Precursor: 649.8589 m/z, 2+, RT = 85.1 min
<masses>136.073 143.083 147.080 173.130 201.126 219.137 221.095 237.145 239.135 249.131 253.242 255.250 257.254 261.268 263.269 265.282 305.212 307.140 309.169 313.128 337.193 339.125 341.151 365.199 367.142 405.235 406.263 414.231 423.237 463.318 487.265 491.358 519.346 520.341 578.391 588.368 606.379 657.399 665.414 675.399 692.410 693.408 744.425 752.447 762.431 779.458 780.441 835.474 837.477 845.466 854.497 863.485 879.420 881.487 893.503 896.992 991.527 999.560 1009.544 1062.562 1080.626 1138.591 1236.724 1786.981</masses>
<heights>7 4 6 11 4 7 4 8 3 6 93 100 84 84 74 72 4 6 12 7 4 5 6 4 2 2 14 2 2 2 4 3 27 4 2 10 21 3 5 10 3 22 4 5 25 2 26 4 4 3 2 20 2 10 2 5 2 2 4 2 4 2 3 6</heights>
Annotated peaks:
219.137,y2 +SL
406.263,b1 +(tmtpro)-T
519.346,b2 +L
606.379,b3 +S
693.408,b4 +S
780.441,b5 +S
881.487,b6 +T
1009.544,b7 +Q
201.126,y2-H2O
588.368,b3-H2O
675.399,b4-H2O
762.431,b5-H2O
863.485,b6-H2O
991.527,b7-H2O
1062.562,b8-H2O
491.358,a2
578.391,a3
665.414,a4
752.447,a5
305.212,cleaved tag
Candidate: (tmtpro)-TLSSSTQASL
Certainty: weak
Lower-ranked matches: (tmtpro)-TLSSSTQASI, weak
Observed mass: 1297.703 Da

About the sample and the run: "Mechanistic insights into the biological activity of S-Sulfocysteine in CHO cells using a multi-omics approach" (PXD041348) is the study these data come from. Sample origin: Cricetulus griseus. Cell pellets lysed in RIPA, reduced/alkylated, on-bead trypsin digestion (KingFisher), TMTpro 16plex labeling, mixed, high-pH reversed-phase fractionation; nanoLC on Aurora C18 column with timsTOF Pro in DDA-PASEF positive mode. Recorded for this sample: run type: fraction series; strain: CHO-K1 GS; material: cells; extract: tryptic peptides, high pH reversed-phase fraction; fraction: fraction 2. Digestion of the proteins employed trypsin. MS/MS acquired on timsTOF Pro.